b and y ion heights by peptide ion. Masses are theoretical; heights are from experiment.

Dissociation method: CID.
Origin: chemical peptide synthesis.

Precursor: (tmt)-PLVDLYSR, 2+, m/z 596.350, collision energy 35
175.1190, int 2 [y1+] | 376.7005, int 1 [y6++] | 425.2143, int 2 [y3+]
440.3070, int 8 [b2+] | 538.2984, int 94 [y4+] | 539.3754, int 33 [b3+]
653.3253, int 10 [y5+] | 654.4024, int 100 [b4+] | 752.3937, int 6 [y6+]
767.4865, int 16 [b5+] | 865.4778, int 3 [y7+] | 930.5498, int 11 [b6+]
1017.5818, int 8 [b7+]

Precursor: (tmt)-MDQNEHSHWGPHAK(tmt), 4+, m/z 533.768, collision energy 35
195.4621, int 1 [y3+++] | 246.8202, int 1 [y5+++] | 292.6895, int 17 [y3++]
341.2159, int 19 [y4++] | 354.5329, int 1 [y7+++] | 361.2107, int 8 [b1+]
369.7266, int 17 [y5++] | 376.2757, int 40 [y1+] | 383.5436, int 3 [y8+++]
403.5154, int 1 [b8+++] | 429.2299, int 44 [y9+++] | 447.3128, int 100 [y2+]
462.7663, int 49 [y6++] | 465.5418, int 1 [b9+++] | 472.2441, int 8 [y10+++]
476.2376, int 69 [b2+] | 484.5490, int 23 [b10+++] | 492.7240, int 48 [b6++]
510.2584, int 17 [y11+++] | 516.8999, int 42 [b11+++] | 536.2400, int 4 [b7++]
562.5862, int 35 [b12+++] | 574.8118, int 87 [y8++] | 584.3718, int 27 [y3+]
586.2653, int 13 [b13+++] | 591.2869, int 17 [y13+++] | 604.2962, int 36 [b3+]
643.3412, int 62 [y9++] | 681.4245, int 16 [y4+] | 697.8091, int 9 [b9++]
707.8625, int 6 [y10++] | 718.3391, int 32 [b4+] | 726.3198, int 45 [b10++]
738.4460, int 17 [y5+] | 764.8840, int 4 [y11++] | 774.8462, int 6 [b11++]
843.3757, int 1 [b12++] | 847.3817, int 36 [b5+] | 924.5253, int 5 [y6+]
984.4407, int 3 [b6+] | 1071.4727, int 1 [b7+]

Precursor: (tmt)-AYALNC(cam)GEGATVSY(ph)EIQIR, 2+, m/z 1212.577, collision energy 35
416.2616, int 9 [y3+] | 464.2707, int 26 [b2+] | 529.3456, int 20 [y4+]
535.3077, int 41 [b3+] | 594.7867, int 3 [y9++] | 630.3052, int 3 [y10++]
648.3918, int 44 [b4+] | 658.3882, int 13 [y5+] | 723.3372, int 4 [y12++]
751.8480, int 2 [y13++] | 762.4348, int 39 [b5+] | 831.8633, int 7 [y14++]
888.8848, int 12 [y15++] | 901.4179, int 19 [y6+] | 922.4654, int 26 [b6+]
945.4268, int 19 [y16++] | 979.4869, int 24 [b7+] | 980.9454, int 18 [y17++]
988.4500, int 51 [y7+] | 1062.4771, int 14 [y18++] | 1087.5183, int 38 [y8+]
1108.5294, int 100 [b8+] | 1165.5509, int 85 [b9+] | 1188.5660, int 52 [y9+]
1236.5880, int 42 [b10+] | 1259.6031, int 16 [y10+] | 1316.6246, int 70 [y11+]
1337.6357, int 27 [b11+] | 1436.7041, int 17 [b12+] | 1445.6672, int 10 [y12+]
1502.6887, int 23 [y13+] | 1523.7362, int 8 [b13+] | 1662.7194, int 12 [y14+]
1766.7659, int 4 [b14+] | 1776.7622, int 21 [y15+] | 1889.8463, int 9 [y16+]
1895.8085, int 7 [b15+] | 1960.8834, int 5 [y17+]

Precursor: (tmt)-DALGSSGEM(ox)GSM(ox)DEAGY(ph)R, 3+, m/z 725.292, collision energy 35
273.6072, int 1 [y4++] | 338.1285, int 3 [y5++] | 345.1971, int 9 [b1+]
416.2343, int 5 [b2+] | 418.1486, int 8 [y2+] | 469.1597, int 3 [y7++]
475.1701, int 32 [y3+] | 512.6757, int 8 [y8++] | 529.3184, int 27 [b3+]
541.1865, int 18 [y9++] | 546.2072, int 27 [y4+] | 586.3398, int 14 [b4+]
614.7042, int 33 [y10++] | 673.3718, int 24 [b5+] | 675.2498, int 33 [y5+]
679.2255, int 20 [y11++] | 707.7361, int 100 [y12++] | 751.2522, int 9 [y13++]
760.4039, int 18 [b6+] | 790.2767, int 23 [y6+] | 817.4253, int 8 [b7+]
823.2789, int 8 [y15++] | 879.8210, int 6 [y16++] | 915.3395, int 9 [y17++]
937.3121, int 14 [y7+] | 946.4679, int 25 [b8+] | 1024.3441, int 5 [y8+]
1081.3656, int 15 [y9+] | 1093.5033, int 15 [b9+] | 1150.5248, int 4 [b10+]
1228.4010, int 4 [y10+] | 1237.5568, int 4 [b11+]

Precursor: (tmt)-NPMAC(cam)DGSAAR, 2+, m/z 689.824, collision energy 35
317.1932, int 2 [y3+] | 344.2131, int 42 [b1+] | 404.2252, int 1 [y4+]
441.2659, int 3 [b2+] | 461.2467, int 100 [y5+] | 518.2209, int 3 [y10++]
572.3064, int 12 [b3+] | 576.2736, int 6 [y6+] | 643.3435, int 15 [b4+]
736.3043, int 6 [y7+] | 803.3741, int 7 [b5+] | 807.3414, int 10 [y8+]
918.4011, int 84 [b6+] | 938.3818, int 4 [y9+] | 975.4225, int 3 [b7+]
1035.4346, int 71 [y10+] | 1062.4546, int 4 [b8+] | 1133.4917, int 6 [b9+]
1204.5288, int 8 [b10+]

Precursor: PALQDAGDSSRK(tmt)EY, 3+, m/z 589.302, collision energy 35
169.0972, int 2 [b2+] | 282.1812, int 5 [b3+] | 410.2398, int 4 [b4+]
412.7450, int 1 [y4++] | 456.2610, int 1 [y5++] | 499.7770, int 45 [y6++]
525.2667, int 7 [b5+] | 549.7623, int 1 [b11++] | 557.2905, int 7 [y7++]
621.3198, int 42 [y9++] | 668.3817, int 1 [y3+] | 678.8333, int 47 [y10++]
728.3913, int 1 [b12++] | 742.8625, int 52 [y11++] | 768.3522, int 7 [b8+]
799.4046, int 100 [y12++] | 834.9232, int 42 [y13++]

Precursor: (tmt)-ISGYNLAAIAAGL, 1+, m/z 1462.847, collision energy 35
430.2863, int 1 [b2+] | 487.3078, int 2 [b3+] | 650.3711, int 8 [b4+]
764.4140, int 34 [b5+] | 877.4981, int 42 [b6+] | 948.5352, int 72 [b7+]
1019.5723, int 100 [b8+] | 1132.6564, int 90 [b9+] | 1203.6935, int 73 [b10+]
1274.7306, int 59 [b11+] | 1331.7521, int 20 [b12+]

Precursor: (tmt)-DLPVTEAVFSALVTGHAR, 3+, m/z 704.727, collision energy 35
246.1561, int 6 [y2+] | 320.6799, int 2 [y6++] | 345.1971, int 4 [b1+]
377.2219, int 4 [y7++] | 383.2150, int 14 [y3+] | 412.7405, int 4 [y8++]
440.2365, int 76 [y4+] | 456.2565, int 10 [y9++] | 458.2812, int 18 [b2+]
529.7907, int 28 [y10++] | 541.2841, int 100 [y5+] | 579.3250, int 6 [y11++]
614.8435, int 14 [y12++] | 640.3525, int 98 [y6+] | 654.4024, int 44 [b4+]
679.3647, int 6 [y13++] | 729.8886, int 2 [y14++] | 753.4366, int 78 [y7+]
755.4501, int 14 [b5+] | 824.4737, int 52 [y8+] | 827.9492, int 4 [y16++]
884.4927, int 20 [b6+] | 911.5057, int 70 [y9+] | 934.0118, int 26 [b16++]
955.5298, int 58 [b7+] | 969.5303, int 26 [b17++] | 1054.5981, int 40 [b8+]
1058.5741, int 62 [y10+] | 1157.6426, int 8 [y11+] | 1201.6666, int 8 [b9+]
1228.6797, int 2 [y12+] | 1288.6986, int 2 [b10+] | 1359.7357, int 4 [b11+]